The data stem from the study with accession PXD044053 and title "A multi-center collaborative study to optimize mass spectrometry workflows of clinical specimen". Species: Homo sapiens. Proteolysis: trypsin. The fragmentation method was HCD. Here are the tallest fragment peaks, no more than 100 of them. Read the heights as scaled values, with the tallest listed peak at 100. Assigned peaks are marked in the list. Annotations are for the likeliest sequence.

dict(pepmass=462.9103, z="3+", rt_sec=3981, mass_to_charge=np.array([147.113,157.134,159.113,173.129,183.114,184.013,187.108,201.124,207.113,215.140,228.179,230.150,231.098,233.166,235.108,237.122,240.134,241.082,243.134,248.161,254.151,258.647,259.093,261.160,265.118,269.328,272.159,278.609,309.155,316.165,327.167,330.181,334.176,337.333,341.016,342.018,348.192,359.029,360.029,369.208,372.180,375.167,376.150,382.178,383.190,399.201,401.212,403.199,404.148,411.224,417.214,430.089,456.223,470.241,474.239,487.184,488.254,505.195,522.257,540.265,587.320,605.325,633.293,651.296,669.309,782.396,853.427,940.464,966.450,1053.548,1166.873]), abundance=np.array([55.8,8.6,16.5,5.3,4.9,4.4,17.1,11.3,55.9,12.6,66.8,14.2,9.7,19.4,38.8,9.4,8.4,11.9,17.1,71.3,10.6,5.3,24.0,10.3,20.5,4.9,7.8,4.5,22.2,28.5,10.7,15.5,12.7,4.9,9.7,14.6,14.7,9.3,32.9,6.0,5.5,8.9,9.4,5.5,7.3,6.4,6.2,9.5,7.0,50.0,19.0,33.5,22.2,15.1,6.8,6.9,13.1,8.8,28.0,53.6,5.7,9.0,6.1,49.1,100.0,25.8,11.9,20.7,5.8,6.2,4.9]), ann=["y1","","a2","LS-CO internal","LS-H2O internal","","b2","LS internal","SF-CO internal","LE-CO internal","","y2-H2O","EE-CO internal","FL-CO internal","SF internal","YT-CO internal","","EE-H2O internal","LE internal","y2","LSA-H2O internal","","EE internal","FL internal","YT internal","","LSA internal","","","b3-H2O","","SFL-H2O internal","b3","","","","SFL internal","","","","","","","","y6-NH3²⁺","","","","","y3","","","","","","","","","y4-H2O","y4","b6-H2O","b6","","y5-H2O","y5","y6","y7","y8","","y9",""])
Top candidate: VSFLSALEEYTK - 0.99
Calculated mass: 1385.7078 Da
Error: +0.9 ppm
Explained intensity: 68%
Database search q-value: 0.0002
Source protein: Apolipoprotein A-I (APOA1, P02647)
Protein positions: 251-262
Species: Homo sapiens
Observed mass: 1385.709 Da